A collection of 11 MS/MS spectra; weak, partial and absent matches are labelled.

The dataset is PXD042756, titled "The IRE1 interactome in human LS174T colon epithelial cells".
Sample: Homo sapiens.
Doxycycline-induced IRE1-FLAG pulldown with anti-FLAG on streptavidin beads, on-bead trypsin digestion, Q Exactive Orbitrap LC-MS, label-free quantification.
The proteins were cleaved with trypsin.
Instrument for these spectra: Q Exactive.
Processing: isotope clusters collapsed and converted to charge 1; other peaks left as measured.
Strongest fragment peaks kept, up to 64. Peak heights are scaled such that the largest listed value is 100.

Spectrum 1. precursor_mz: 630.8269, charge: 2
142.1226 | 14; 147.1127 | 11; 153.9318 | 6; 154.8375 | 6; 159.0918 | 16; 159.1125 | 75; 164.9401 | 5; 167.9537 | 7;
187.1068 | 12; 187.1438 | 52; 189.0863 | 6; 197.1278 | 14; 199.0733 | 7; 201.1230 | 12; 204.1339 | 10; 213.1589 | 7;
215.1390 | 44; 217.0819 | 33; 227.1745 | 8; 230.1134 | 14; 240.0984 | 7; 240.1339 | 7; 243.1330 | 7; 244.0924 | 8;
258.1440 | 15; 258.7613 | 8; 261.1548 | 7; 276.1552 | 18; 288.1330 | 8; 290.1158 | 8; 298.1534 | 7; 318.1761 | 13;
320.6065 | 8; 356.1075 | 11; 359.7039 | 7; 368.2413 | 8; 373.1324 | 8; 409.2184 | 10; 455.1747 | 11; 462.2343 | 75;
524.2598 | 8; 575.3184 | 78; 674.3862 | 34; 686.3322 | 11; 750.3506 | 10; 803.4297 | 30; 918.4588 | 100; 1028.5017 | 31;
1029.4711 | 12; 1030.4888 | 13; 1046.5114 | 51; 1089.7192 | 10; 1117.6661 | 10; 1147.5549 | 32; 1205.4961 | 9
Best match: LTQDEVLWEK
Posterior probability: 99%
Molecular formula: C57H89N13O19
Precursor mass error: -0.4 ppm
Bonds covered: 9 of 9
Peak labels:
142.1226 | 14 none; 147.1127 | 11 y1; 153.9318 | 6 none; 154.8375 | 6 none; 159.0918 | 16 imm. W; 159.1125 | 75 none; 164.9401 | 5 none; 167.9537 | 7 none;
187.1068 | 12 none; 187.1438 | 52 a2; 189.0863 | 6 none; 197.1278 | 14 b2-H2O; 199.0733 | 7 none; 201.1230 | 12 none; 204.1339 | 10 none; 213.1589 | 7 internal VL;
215.1390 | 44 b2; 217.0819 | 33 none; 227.1745 | 8 none; 230.1134 | 14 internal TQ; 240.0984 | 7 none; 240.1339 | 7 none; 243.1330 | 7 none; 244.0924 | 8 internal QD;
258.1440 | 15 y2-H2O; 258.7613 | 8 none; 261.1548 | 7 none; 276.1552 | 18 y2; 288.1330 | 8 none; 290.1158 | 8 none; 298.1534 | 7 none; 318.1761 | 13 none;
320.6065 | 8 none; 356.1075 | 11 none; 359.7039 | 7 none; 368.2413 | 8 none; 373.1324 | 8 internal QDE; 409.2184 | 10 none; 455.1747 | 11 none; 462.2343 | 75 y3;
524.2598 | 8 none; 575.3184 | 78 y4; 674.3862 | 34 y5; 686.3322 | 11 b6; 750.3506 | 10 none; 803.4297 | 30 y6; 918.4588 | 100 y7; 1028.5017 | 31 y8-H2O;
1029.4711 | 12 none; 1030.4888 | 13 none; 1046.5114 | 51 y8; 1089.7192 | 10 none; 1117.6661 | 10 none; 1147.5549 | 32 y9; 1205.4961 | 9 none

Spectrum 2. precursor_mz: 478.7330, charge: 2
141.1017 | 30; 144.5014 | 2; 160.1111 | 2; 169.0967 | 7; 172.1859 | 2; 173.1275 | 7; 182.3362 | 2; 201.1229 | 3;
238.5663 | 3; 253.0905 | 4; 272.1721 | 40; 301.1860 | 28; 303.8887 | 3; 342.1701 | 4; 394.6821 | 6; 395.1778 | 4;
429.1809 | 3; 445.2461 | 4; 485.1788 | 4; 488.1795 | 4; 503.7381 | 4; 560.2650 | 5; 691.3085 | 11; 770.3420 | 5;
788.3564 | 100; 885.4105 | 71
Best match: APPMDGSPGK
Posterior probability: 90%
Molecular formula: C40H65N11O14S
Precursor mass error: +8.5 ppm
Bonds covered: 5 of 9
Peak labels:
141.1017 | 30 a2; 144.5014 | 2 none; 160.1111 | 2 none; 169.0967 | 7 b2; 172.1859 | 2 none; 173.1275 | 7 none; 182.3362 | 2 none; 201.1229 | 3 none;
238.5663 | 3 none; 253.0905 | 4 none; 272.1721 | 40 none; 301.1860 | 28 y3; 303.8887 | 3 none; 342.1701 | 4 none; 394.6821 | 6 y8²⁺; 395.1778 | 4 none;
429.1809 | 3 none; 445.2461 | 4 none; 485.1788 | 4 none; 488.1795 | 4 internal PMDGS; 503.7381 | 4 none; 560.2650 | 5 y6; 691.3085 | 11 y7; 770.3420 | 5 y8-H2O;
788.3564 | 100 y8; 885.4105 | 71 y9

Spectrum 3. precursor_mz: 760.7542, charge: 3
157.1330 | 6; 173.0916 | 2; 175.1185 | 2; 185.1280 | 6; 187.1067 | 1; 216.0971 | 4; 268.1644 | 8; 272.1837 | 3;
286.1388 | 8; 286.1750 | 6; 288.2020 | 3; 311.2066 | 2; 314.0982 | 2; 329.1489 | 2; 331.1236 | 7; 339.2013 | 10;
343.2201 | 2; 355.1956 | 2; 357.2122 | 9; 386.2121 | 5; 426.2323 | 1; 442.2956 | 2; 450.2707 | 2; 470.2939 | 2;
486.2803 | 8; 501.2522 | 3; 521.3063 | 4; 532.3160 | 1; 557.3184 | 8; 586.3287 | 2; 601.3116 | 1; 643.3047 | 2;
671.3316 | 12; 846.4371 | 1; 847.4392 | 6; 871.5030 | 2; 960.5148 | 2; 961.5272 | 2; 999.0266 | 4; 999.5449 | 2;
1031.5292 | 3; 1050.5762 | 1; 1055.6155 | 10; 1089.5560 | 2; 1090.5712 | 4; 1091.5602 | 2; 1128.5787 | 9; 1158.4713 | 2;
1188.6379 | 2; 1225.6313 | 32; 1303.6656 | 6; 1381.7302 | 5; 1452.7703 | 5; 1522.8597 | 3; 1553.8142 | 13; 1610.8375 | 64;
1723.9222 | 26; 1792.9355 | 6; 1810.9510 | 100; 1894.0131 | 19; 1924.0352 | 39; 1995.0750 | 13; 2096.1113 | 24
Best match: ALTAISLGTARPPPSMSAAGLAAR
Posterior probability: 99%
Molecular formula: C98H170N30O30S
Precursor mass error: -0.5 ppm
Bonds covered: 14 of 23
Peak labels:
157.1330 | 6 a2; 173.0916 | 2 internal TA; 175.1185 | 2 y1; 185.1280 | 6 b2; 187.1067 | 1 none; 216.0971 | 4 none; 268.1644 | 8 b3-H2O; 272.1837 | 3 none;
286.1388 | 8 none; 286.1750 | 6 b3; 288.2020 | 3 none; 311.2066 | 2 none; 314.0982 | 2 none; 329.1489 | 2 none; 331.1236 | 7 none; 339.2013 | 10 b4-H2O;
343.2201 | 2 none; 355.1956 | 2 none; 357.2122 | 9 b4; 386.2121 | 5 internal GTAR; 426.2323 | 1 none; 442.2956 | 2 none; 450.2707 | 2 none; 470.2939 | 2 b5;
486.2803 | 8 none; 501.2522 | 3 none; 521.3063 | 4 none; 532.3160 | 1 none; 557.3184 | 8 none; 586.3287 | 2 none; 601.3116 | 1 none; 643.3047 | 2 none;
671.3316 | 12 none; 846.4371 | 1 none; 847.4392 | 6 y9; 871.5030 | 2 none; 960.5148 | 2 none; 961.5272 | 2 none; 999.0266 | 4 none; 999.5449 | 2 none;
1031.5292 | 3 y11; 1050.5762 | 1 none; 1055.6155 | 10 b11; 1089.5560 | 2 none; 1090.5712 | 4 none; 1091.5602 | 2 none; 1128.5787 | 9 y12; 1158.4713 | 2 none;
1188.6379 | 2 none; 1225.6313 | 32 y13; 1303.6656 | 6 none; 1381.7302 | 5 y14; 1452.7703 | 5 y15; 1522.8597 | 3 none; 1553.8142 | 13 y16; 1610.8375 | 64 y17;
1723.9222 | 26 y18; 1792.9355 | 6 y19-H2O; 1810.9510 | 100 y19; 1894.0131 | 19 none; 1924.0352 | 39 y20; 1995.0750 | 13 y21; 2096.1113 | 24 y22

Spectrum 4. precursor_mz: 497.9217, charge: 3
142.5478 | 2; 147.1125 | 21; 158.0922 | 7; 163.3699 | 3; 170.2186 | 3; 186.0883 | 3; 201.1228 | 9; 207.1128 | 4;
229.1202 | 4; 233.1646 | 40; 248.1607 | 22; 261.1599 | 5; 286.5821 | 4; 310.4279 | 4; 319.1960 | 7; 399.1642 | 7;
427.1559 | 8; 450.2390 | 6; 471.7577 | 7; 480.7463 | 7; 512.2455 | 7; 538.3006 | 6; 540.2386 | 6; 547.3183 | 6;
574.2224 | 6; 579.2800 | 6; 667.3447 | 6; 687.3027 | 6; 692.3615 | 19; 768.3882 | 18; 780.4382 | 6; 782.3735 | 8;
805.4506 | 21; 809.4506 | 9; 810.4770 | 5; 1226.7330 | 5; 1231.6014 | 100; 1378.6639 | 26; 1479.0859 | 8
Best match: LFSSDHLIEMATK
Posterior probability: 99%
Molecular formula: C66H106N16O21S
Precursor mass error: -0.4 ppm
Bonds covered: 10 of 12
Peak labels:
142.5478 | 2 none; 147.1125 | 21 y1; 158.0922 | 7 none; 163.3699 | 3 none; 170.2186 | 3 none; 186.0883 | 3 none; 201.1228 | 9 none; 207.1128 | 4 none;
229.1202 | 4 none; 233.1646 | 40 a2; 248.1607 | 22 y2; 261.1599 | 5 b2; 286.5821 | 4 none; 310.4279 | 4 none; 319.1960 | 7 y3; 399.1642 | 7 none;
427.1559 | 8 internal SSDH; 450.2390 | 6 y4; 471.7577 | 7 y8²⁺; 480.7463 | 7 none; 512.2455 | 7 none; 538.3006 | 6 none; 540.2386 | 6 none; 547.3183 | 6 none;
574.2224 | 6 none; 579.2800 | 6 y5; 667.3447 | 6 none; 687.3027 | 6 b6; 692.3615 | 19 y6; 768.3882 | 18 none; 780.4382 | 6 none; 782.3735 | 8 b7-H2O;
805.4506 | 21 y7; 809.4506 | 9 none; 810.4770 | 5 none; 1226.7330 | 5 none; 1231.6014 | 100 y11; 1378.6639 | 26 y12; 1479.0859 | 8 none

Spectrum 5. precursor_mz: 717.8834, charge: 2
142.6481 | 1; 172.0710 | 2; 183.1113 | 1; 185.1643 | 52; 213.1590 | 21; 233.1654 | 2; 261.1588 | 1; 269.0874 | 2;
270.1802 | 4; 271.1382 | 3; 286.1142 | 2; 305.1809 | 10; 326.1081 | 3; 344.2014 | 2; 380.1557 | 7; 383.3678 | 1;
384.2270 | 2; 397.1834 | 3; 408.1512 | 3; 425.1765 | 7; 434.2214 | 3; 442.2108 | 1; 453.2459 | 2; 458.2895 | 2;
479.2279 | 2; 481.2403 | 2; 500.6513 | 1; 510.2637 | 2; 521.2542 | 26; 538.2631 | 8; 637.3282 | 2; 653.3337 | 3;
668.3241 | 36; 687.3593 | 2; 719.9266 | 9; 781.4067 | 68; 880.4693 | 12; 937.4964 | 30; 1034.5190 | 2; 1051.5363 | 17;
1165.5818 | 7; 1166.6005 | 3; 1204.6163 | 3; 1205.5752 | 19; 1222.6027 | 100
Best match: IVGNNGVLFSESAK
Posterior probability: 99%
Molecular formula: C63H103N17O21
Precursor mass error: +0.6 ppm
Bonds covered: 10 of 13
Peak labels:
142.6481 | 1 none; 172.0710 | 2 internal GN; 183.1113 | 1 none; 185.1643 | 52 a2; 213.1590 | 21 b2; 233.1654 | 2 internal LF-CO; 261.1588 | 1 internal LF; 269.0874 | 2 none;
270.1802 | 4 b3; 271.1382 | 3 internal VGN; 286.1142 | 2 internal GNN; 305.1809 | 10 y3; 326.1081 | 3 none; 344.2014 | 2 none; 380.1557 | 7 none; 383.3678 | 1 none;
384.2270 | 2 b4; 397.1834 | 3 none; 408.1512 | 3 none; 425.1765 | 7 none; 434.2214 | 3 y4; 442.2108 | 1 none; 453.2459 | 2 none; 458.2895 | 2 none;
479.2279 | 2 none; 481.2403 | 2 b5-NH3; 500.6513 | 1 none; 510.2637 | 2 none; 521.2542 | 26 y5; 538.2631 | 8 b6-NH3; 637.3282 | 2 b7-NH3; 653.3337 | 3 none;
668.3241 | 36 y6; 687.3593 | 2 none; 719.9266 | 9 none; 781.4067 | 68 y7; 880.4693 | 12 y8; 937.4964 | 30 y9; 1034.5190 | 2 y10-NH3; 1051.5363 | 17 y10;
1165.5818 | 7 y11; 1166.6005 | 3 none; 1204.6163 | 3 none; 1205.5752 | 19 y12-NH3; 1222.6027 | 100 y12

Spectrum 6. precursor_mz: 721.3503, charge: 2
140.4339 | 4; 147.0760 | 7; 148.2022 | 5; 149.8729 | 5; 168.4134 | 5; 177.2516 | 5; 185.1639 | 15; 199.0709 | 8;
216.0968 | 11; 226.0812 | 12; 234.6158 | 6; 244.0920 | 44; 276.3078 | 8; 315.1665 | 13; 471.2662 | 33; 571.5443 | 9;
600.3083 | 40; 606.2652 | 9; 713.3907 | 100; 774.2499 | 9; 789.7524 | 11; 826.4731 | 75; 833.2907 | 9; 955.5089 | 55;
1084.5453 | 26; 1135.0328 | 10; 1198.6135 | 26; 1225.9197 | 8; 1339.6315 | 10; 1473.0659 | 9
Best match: NENEEILERPAQ
Posterior probability: 99%
Molecular formula: C59H96N18O24
Precursor mass error: +1.1 ppm
Bonds covered: 9 of 11
Peak labels:
140.4339 | 4 none; 147.0760 | 7 y1; 148.2022 | 5 none; 149.8729 | 5 none; 168.4134 | 5 none; 177.2516 | 5 none; 185.1639 | 15 none; 199.0709 | 8 none;
216.0968 | 11 a2; 226.0812 | 12 b2-H2O; 234.6158 | 6 none; 244.0920 | 44 b2; 276.3078 | 8 none; 315.1665 | 13 y3; 471.2662 | 33 y4; 571.5443 | 9 none;
600.3083 | 40 y5; 606.2652 | 9 none; 713.3907 | 100 y6; 774.2499 | 9 none; 789.7524 | 11 none; 826.4731 | 75 y7; 833.2907 | 9 none; 955.5089 | 55 y8;
1084.5453 | 26 y9; 1135.0328 | 10 none; 1198.6135 | 26 y10; 1225.9197 | 8 none; 1339.6315 | 10 none; 1473.0659 | 9 none

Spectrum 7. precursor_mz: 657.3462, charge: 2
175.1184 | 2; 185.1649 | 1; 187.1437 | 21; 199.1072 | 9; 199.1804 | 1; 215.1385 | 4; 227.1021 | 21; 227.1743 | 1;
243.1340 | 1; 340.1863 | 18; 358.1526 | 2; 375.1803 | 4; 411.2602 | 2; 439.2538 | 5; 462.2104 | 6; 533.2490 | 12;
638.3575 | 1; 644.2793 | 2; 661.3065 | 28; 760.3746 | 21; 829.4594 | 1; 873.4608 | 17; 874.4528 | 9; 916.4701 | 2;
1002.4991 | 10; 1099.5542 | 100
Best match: TIPELVQASPCR
Posterior probability: 99%
Molecular formula: C56H96N16O18S
Precursor mass error: -2.3 ppm
Bonds covered: 9 of 11
Peak labels:
175.1184 | 2 y1; 185.1649 | 1 none; 187.1437 | 21 a2; 199.1072 | 9 internal PE-CO; 199.1804 | 1 none; 215.1385 | 4 b2; 227.1021 | 21 internal PE; 227.1743 | 1 none;
243.1340 | 1 internal EL; 340.1863 | 18 internal IPE; 358.1526 | 2 y3-NH3; 375.1803 | 4 y3; 411.2602 | 2 none; 439.2538 | 5 internal PELV; 462.2104 | 6 y4; 533.2490 | 12 y5;
638.3575 | 1 none; 644.2793 | 2 y6-NH3; 661.3065 | 28 y6; 760.3746 | 21 y7; 829.4594 | 1 none; 873.4608 | 17 y8; 874.4528 | 9 none; 916.4701 | 2 none;
1002.4991 | 10 y9; 1099.5542 | 100 y10

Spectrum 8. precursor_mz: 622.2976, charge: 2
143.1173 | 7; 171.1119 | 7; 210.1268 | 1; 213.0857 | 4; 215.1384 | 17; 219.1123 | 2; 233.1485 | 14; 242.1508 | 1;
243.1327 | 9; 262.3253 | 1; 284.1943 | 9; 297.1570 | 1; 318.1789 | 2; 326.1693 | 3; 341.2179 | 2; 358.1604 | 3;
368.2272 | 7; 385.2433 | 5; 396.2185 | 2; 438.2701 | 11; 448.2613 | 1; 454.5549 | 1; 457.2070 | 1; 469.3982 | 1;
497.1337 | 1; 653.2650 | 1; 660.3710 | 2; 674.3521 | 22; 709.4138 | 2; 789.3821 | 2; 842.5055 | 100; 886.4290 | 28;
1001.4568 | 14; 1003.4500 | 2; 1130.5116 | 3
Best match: IEDPDPEVMAK
Posterior probability: 99%
Molecular formula: C53H86N12O20S
Precursor mass error: +0.4 ppm
Bonds covered: 6 of 10
Peak labels:
143.1173 | 7 none; 171.1119 | 7 none; 210.1268 | 1 none; 213.0857 | 4 none; 215.1384 | 17 a2; 219.1123 | 2 none; 233.1485 | 14 none; 242.1508 | 1 none;
243.1327 | 9 b2; 262.3253 | 1 none; 284.1943 | 9 none; 297.1570 | 1 none; 318.1789 | 2 none; 326.1693 | 3 internal PEV; 341.2179 | 2 none; 358.1604 | 3 b3;
368.2272 | 7 none; 385.2433 | 5 none; 396.2185 | 2 none; 438.2701 | 11 none; 448.2613 | 1 y4; 454.5549 | 1 none; 457.2070 | 1 internal PEVM; 469.3982 | 1 none;
497.1337 | 1 none; 653.2650 | 1 none; 660.3710 | 2 none; 674.3521 | 22 y6; 709.4138 | 2 none; 789.3821 | 2 y7; 842.5055 | 100 none; 886.4290 | 28 y8;
1001.4568 | 14 y9; 1003.4500 | 2 none; 1130.5116 | 3 y10

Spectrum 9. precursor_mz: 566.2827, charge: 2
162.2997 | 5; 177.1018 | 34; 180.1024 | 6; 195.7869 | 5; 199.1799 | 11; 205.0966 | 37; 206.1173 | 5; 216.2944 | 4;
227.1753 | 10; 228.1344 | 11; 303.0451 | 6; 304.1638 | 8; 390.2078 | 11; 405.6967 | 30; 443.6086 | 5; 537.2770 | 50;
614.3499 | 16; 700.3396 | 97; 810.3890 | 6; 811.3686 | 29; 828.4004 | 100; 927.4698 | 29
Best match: GFVQYFTNR
Posterior probability: 99%
Molecular formula: C53H74N14O14
Precursor mass error: -0.0 ppm
Bonds covered: 5 of 8
Peak labels:
162.2997 | 5 none; 177.1018 | 34 a2; 180.1024 | 6 none; 195.7869 | 5 none; 199.1799 | 11 none; 205.0966 | 37 b2; 206.1173 | 5 none; 216.2944 | 4 none;
227.1753 | 10 none; 228.1344 | 11 internal VQ; 303.0451 | 6 none; 304.1638 | 8 b3; 390.2078 | 11 y3; 405.6967 | 30 y6-H2O²⁺; 443.6086 | 5 none; 537.2770 | 50 y4;
614.3499 | 16 none; 700.3396 | 97 y5; 810.3890 | 6 y6-H2O; 811.3686 | 29 y6-NH3; 828.4004 | 100 y6; 927.4698 | 29 y7

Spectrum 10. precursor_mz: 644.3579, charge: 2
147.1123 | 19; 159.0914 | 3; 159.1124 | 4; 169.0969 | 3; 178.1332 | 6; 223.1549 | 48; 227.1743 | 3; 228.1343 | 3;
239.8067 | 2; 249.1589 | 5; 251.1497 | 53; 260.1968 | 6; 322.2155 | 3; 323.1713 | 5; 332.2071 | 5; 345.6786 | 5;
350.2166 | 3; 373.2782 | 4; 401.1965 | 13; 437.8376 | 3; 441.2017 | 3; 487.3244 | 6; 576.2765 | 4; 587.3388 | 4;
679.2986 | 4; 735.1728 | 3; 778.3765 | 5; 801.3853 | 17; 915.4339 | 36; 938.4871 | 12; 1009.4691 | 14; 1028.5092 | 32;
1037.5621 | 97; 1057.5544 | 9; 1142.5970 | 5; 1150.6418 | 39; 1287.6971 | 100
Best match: HLVD(-h2o)EPQNLIK
Posterior probability: 60%
Other candidates: HLVDE(-h2o)PQNLIK (25%)
Peak labels (best match):
147.1123 | 19 y1; 159.0914 | 3 none; 159.1124 | 4 none; 169.0969 | 3 none; 178.1332 | 6 none; 223.1549 | 48 a2; 227.1743 | 3 internal LI; 228.1343 | 3 internal NL;
239.8067 | 2 none; 249.1589 | 5 none; 251.1497 | 53 b2; 260.1968 | 6 y2; 322.2155 | 3 none; 323.1713 | 5 none; 332.2071 | 5 b3-H2O; 345.6786 | 5 none;
350.2166 | 3 b3; 373.2782 | 4 y3; 401.1965 | 13 b7²⁺; 437.8376 | 3 none; 441.2017 | 3 none; 487.3244 | 6 y4; 576.2765 | 4 b5; 587.3388 | 4 none;
679.2986 | 4 none; 735.1728 | 3 none; 778.3765 | 5 none; 801.3853 | 17 b7; 915.4339 | 36 b8; 938.4871 | 12 y8; 1009.4691 | 14 none; 1028.5092 | 32 b9;
1037.5621 | 97 y9; 1057.5544 | 9 none; 1142.5970 | 5 none; 1150.6418 | 39 y10; 1287.6971 | 100 precursor

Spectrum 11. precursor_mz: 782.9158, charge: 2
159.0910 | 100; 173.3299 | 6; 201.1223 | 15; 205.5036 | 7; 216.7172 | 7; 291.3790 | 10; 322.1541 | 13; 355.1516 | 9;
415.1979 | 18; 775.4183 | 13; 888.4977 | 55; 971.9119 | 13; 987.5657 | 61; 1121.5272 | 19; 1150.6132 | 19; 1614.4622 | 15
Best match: DIWYVIDLLTGEK
Posterior probability: 90%
Molecular formula: C74H113N15O22
Precursor mass error: -0.9 ppm
Bonds covered: 4 of 12
Peak labels:
159.0910 | 100 imm. W; 173.3299 | 6 none; 201.1223 | 15 a2; 205.5036 | 7 none; 216.7172 | 7 none; 291.3790 | 10 none; 322.1541 | 13 none; 355.1516 | 9 none;
415.1979 | 18 b3; 775.4183 | 13 y7; 888.4977 | 55 y8; 971.9119 | 13 none; 987.5657 | 61 y9; 1121.5272 | 19 none; 1150.6132 | 19 y10; 1614.4622 | 15 none